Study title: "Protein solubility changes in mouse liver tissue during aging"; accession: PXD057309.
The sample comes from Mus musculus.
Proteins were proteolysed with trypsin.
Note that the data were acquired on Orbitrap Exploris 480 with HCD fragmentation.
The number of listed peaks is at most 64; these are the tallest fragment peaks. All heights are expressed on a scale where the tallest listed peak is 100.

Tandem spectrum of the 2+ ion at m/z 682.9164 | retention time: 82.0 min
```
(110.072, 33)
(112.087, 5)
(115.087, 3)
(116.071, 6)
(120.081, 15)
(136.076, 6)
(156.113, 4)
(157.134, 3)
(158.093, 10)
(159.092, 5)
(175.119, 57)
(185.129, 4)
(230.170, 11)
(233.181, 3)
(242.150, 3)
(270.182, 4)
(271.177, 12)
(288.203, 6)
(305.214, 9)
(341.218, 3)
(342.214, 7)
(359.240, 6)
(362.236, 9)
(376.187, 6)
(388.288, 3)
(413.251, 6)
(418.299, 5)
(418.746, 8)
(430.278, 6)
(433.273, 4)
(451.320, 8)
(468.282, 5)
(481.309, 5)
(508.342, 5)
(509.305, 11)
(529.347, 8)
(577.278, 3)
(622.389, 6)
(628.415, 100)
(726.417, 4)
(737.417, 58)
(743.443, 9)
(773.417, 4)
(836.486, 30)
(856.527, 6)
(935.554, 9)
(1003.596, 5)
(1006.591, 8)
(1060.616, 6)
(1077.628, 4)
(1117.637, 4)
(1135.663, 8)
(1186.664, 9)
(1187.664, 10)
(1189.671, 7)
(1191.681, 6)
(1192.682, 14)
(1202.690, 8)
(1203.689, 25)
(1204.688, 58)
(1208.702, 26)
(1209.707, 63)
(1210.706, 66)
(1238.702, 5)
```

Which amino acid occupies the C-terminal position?
Arginine (R)

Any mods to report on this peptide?
Yes (a TMTpro tag on the N-terminus).

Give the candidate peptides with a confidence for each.
[+304.2071]-GFLDVVAALR - 0.99

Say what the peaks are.
175.119,y1
288.203,y2
359.240,y3
430.278,y4
529.347,y5
628.415,y6
743.443,y7
856.527,y8
1003.596,y9
362.236,b1
509.305,b2
622.389,b3
737.417,b4
836.486,b5
935.554,b6
1006.591,b7
1077.628,b8
158.093,y1-NH3
271.177,y2-NH3
342.214,y3-NH3
413.251,y4-NH3
726.417,y7-NH3
481.309,a2
157.134,int(AL-CO)
185.129,int(AL)
242.150,int(VAA)
270.182,int(VVA)
341.218,int(VVAA)
376.187,int(FLD)
112.087,imm(R-NH3)
120.081,imm(F)
305.214,cleaved tag

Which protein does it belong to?
Carboxylesterase 3A (Ces3a, Q63880), residues 201 to 210 (other genes whose proteins hold it: 1).

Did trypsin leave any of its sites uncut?
Zero missed sites.

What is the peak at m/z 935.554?
What appears at m/z 935.554 is b6, namely the first 6 residues (GFLDVV), charge 1+.

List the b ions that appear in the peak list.
b1, b2, b3, b4, b5, b6, b7 and b8.